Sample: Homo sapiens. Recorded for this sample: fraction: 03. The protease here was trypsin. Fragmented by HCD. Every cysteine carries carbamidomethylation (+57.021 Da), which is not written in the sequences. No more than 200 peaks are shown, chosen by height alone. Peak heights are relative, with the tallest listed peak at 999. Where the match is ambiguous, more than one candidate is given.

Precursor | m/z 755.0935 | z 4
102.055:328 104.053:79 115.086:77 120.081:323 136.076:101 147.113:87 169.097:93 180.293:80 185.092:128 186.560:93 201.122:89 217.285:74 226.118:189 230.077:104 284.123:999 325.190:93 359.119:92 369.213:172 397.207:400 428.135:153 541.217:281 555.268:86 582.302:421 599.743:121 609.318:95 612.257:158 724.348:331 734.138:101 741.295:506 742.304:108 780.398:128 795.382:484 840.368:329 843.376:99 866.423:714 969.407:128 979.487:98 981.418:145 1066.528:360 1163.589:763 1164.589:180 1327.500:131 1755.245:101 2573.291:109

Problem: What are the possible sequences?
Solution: (carb)-SHCIAEVENDEMPADLPSLAADFVESK
P(correct): 0.99

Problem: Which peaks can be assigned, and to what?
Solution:
102.06 → immonium E
104.05 → immonium M
120.08 → immonium F
147.11 → y1
169.10 → internal PA
185.09 → internal PS
201.12 → internal SL
230.08 → internal ND
284.12 → internal PAD
359.12 → internal END
369.21 → internal PSLA
397.21 → internal PADL
428.14 → b3
541.22 → b4
582.30 → y11(2+)
599.74 → b10(2+)
609.32 → y5
612.26 → b5
724.35 → y6
741.30 → b6
742.30 → b6 iso1
780.40 → y15(2+)
795.38 → y7
840.37 → b7
866.42 → y8
969.41 → b8
979.49 → y9
1066.53 → y10
1163.59 → y11
1164.59 → y11 iso1
1327.50 → b11

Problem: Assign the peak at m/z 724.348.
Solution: The identity of the m/z 724.348 peak is y6: the last 6 residues (DFVESK), charge 1+.